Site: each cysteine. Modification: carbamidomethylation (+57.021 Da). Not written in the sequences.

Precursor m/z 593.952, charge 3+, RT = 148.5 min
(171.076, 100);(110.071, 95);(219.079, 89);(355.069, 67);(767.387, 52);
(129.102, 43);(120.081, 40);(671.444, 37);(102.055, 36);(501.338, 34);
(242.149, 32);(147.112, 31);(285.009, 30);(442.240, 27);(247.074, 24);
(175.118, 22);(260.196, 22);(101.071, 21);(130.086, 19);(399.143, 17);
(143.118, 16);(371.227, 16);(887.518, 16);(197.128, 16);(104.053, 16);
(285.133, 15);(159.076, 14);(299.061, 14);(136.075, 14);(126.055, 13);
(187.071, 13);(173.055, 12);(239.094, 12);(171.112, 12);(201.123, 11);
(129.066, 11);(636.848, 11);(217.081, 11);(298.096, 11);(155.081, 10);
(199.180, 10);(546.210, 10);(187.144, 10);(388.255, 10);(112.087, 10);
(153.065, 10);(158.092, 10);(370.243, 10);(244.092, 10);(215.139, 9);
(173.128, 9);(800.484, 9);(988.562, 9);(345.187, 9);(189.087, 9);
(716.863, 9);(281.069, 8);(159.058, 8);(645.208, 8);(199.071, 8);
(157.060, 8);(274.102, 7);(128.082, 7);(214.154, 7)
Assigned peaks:
mz,ion
147.112,y1 +K
260.196,y2 +I
388.255,y3 +Q
501.338,y4 +L
671.444,y6 +GI
800.484,y7 +E
887.518,y8 +S
988.562,y9 +T
636.848,y11 2+ +HF
716.863,y12 2+ +C
767.387,y13 2+ +T
247.074,b2 +DM
645.208,b5 +TCH
129.102,y1-H2O
130.086,y1-NH3
370.243,y3-H2O
371.227,y3-NH3
219.079,a2
143.118,int. GI-CO
159.076,int. EG-CO
171.076,int. TS-H2O
171.112,int. GI
187.071,int. EG
189.087,int. TS
199.071,int. SE-H2O
214.154,int. LQ-CO
217.081,int. SE
242.149,int. LQ
274.102,int. SEG
285.133,int. HF
298.096,int. CH
399.143,int. TCH
546.210,int. TCHF
101.071,imm(Q)
102.055,imm(E)
104.053,imm(M)
110.071,imm(H)
120.081,imm(F)
Rank 1: DMTCHFTSEGILQIK, 99%
Modifications: only the fixed ones
Molecular formula: C76H122N20O25S2
Bonds covered: 12 of 14
Residues the ladder does not order: D1-M2, G10-I11

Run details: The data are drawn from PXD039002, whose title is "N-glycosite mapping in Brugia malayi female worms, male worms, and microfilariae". Species of origin: Brugia malayi. Recorded for this sample: material: whole worms; time: adult male; treatment: PNGase F deglycosylation in 18O water; extract: total tryptic peptides (no enrichment). Protease: trypsin. Acquisition instrument: Q Exactive.